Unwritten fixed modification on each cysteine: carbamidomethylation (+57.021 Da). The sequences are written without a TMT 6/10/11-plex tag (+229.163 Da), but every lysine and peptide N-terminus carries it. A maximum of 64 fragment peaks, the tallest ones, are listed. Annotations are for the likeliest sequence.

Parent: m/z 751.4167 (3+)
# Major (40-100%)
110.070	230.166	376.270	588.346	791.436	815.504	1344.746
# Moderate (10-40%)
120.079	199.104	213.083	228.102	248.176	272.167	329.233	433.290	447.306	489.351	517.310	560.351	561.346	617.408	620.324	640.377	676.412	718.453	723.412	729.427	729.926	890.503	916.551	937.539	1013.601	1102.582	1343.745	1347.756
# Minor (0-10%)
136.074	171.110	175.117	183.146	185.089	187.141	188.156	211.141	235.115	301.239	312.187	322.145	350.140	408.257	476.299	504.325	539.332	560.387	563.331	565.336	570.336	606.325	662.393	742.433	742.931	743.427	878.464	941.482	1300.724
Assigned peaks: 376.270 y1; 447.306 y2; 560.387 y3; 617.408 y4; 718.453 y5; 815.504 y6; 408.257 y6²⁺; 916.551 y7; 1013.601 y8; 329.233 b1; 476.299 b2; 563.331 b3; 676.412 b4; 791.436 b5; 890.503 b6; 1102.582 b8; 620.324 b9²⁺; 301.239 a1; 171.110 int(GL); 185.089 int(PD-CO); 199.104 int(PT); 213.083 int(PD); 235.115 int(HP); 350.140 int(PDH); 110.070 immonium H; 120.079 immonium F; 230.166 cleaved tag
ID: VFSLDVPDHPTPTGLAK
Confidence: 0.99
Explained intensity: 56%; Bond coverage: 15 of 16; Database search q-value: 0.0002; Source protein: Protein phosphatase 1 regulatory subunit 29 (Elfn2, Q68FM6); Position in protein: 645-661; Taxon: Mus musculus; Order not fixed by the main ion series: P7-D8

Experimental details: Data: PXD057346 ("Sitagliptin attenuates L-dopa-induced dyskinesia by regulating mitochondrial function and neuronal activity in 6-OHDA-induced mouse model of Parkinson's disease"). Material from Mus musculus was analysed. Sample details: run type: fraction series; material: striatum; mixed conditions: vehicle + L-dopa and sitagliptin + L-dopa; fraction: fraction 11. The peptides result from digestion with trypsin. Fragment spectra were generated by HCD and measured on Orbitrap Exploris 240.